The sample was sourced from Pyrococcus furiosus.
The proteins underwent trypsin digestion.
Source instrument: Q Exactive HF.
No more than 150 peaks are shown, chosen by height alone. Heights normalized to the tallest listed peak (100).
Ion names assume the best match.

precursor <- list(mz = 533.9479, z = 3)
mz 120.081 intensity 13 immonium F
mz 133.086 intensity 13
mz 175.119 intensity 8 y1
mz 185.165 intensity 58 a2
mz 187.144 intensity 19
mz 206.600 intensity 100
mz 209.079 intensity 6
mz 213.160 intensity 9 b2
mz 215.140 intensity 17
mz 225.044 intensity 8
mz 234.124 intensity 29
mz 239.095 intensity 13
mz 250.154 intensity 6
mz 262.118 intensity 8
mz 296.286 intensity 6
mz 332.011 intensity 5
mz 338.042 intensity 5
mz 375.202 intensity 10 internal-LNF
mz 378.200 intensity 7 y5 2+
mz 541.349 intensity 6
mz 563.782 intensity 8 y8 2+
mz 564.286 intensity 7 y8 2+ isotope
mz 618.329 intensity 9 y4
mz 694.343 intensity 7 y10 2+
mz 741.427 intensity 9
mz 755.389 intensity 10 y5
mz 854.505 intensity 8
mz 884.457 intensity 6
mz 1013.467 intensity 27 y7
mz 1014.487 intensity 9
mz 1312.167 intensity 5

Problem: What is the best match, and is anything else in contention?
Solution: VLNFIEEHEKWR (prob. 0.99)

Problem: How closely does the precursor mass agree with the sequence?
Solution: A theoretical m/z of 533.9475 puts the error at +0.8 ppm.

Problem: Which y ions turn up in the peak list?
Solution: y1, y4, y5, y7, y8 and y10.